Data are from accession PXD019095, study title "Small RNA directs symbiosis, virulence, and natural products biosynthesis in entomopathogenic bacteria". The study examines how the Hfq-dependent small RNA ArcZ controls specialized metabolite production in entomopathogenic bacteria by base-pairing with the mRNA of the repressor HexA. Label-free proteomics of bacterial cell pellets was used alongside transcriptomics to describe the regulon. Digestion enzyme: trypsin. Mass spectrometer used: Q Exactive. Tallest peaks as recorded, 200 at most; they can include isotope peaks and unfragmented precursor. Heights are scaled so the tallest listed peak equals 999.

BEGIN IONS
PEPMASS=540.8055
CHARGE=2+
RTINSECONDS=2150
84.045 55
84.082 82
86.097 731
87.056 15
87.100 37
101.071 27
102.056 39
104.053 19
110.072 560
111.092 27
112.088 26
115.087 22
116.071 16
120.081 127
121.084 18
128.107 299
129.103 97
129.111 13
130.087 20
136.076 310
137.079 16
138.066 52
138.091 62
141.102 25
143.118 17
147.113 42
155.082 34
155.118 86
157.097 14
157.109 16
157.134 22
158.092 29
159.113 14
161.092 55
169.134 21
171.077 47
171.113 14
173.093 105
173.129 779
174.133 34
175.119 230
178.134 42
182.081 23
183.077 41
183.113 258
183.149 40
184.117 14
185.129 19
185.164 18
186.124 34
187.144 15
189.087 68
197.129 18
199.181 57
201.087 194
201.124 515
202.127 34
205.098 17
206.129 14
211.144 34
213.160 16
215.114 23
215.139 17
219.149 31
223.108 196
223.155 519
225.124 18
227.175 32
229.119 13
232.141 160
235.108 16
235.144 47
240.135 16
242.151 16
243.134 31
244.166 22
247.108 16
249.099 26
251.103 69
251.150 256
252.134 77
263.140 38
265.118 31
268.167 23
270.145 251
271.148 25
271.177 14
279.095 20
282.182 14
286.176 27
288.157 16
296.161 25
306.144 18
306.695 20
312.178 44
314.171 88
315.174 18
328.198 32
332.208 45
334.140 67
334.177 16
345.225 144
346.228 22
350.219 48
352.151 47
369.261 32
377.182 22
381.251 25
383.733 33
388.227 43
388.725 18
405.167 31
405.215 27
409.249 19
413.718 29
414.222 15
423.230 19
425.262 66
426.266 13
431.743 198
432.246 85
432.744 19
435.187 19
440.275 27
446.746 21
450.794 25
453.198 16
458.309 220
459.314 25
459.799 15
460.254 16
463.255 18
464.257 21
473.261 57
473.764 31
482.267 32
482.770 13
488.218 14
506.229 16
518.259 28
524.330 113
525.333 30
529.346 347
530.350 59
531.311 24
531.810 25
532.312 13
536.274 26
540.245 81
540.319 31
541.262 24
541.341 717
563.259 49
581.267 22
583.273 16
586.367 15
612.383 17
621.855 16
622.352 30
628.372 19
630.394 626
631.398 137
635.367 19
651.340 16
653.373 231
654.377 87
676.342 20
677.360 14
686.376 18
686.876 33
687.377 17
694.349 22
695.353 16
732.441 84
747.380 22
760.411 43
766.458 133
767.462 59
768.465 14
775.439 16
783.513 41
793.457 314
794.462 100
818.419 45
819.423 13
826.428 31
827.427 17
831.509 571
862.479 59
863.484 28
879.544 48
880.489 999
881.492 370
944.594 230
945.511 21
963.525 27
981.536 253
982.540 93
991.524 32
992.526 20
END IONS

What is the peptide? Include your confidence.
VTSYTALIGR
Confidence: 99%

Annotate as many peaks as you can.
175.119 is y1 | 232.141 is y2 | 345.225 is y3 | 458.309 is y4 | 529.346 is y5 | 630.394 is y6 | 793.457 is y7 | 880.489 is y8 | 981.536 is y9 | 201.124 is b2 | 288.157 is b3 | 157.109 is y1-18 | 158.092 is y1-17 | 215.114 is y2-17 | 328.198 is y3-17 | 612.383 is y6-18 | 306.695 is y6-18(2+) | 388.227 is y7-18(2+) | 862.479 is y8-18 | 431.743 is y8-18(2+) | 963.525 is y9-18 | 482.267 is y9-18(2+) | 183.113 is b2-18 | 270.145 is b3-18 | 173.129 is a2 | 143.118 is int IG-28 | 155.082 is int TA-18 | 157.134 is int AL-28 | 161.092 is int TS-28 | 171.077 is int TS-18 | 171.113 is int IG | 173.093 is int TA | 185.129 is int AL | 189.087 is int TS | 199.181 is int LI-28 | 223.108 is int SY-28 | 227.175 is int LI | 247.108 is int YT-18 | 251.103 is int SY | 265.118 is int YT | 268.167 is int TAL-18 | 286.176 is int TAL | 334.140 is int TSY-18 | 352.151 is int TSY | 453.198 is int TSYT | 86.097 is L/I immonium | 112.088 is R-17 immonium | 129.111 is R immonium | 136.076 is Y immonium | 87.100 is L/I immonium M+1 | 137.079 is Y immonium M+1 | 174.133 is a2 M+1 | 184.117 is b2-18 M+1 | 202.127 is b2 M+1 | 271.148 is b3-18 M+1 | 346.228 is y3 M+1 | 388.725 is y7-18(2+) M+1 | 432.246 is y8-18(2+) M+1 | 432.744 is y8-18(2+) M+2 | 459.314 is y4 M+1 | 482.770 is y9-18(2+) M+1 | 530.350 is y5 M+1 | 631.398 is y6 M+1 | 794.462 is y7 M+1 | 863.484 is y8-18 M+1 | 881.492 is y8 M+1 | 982.540 is y9 M+1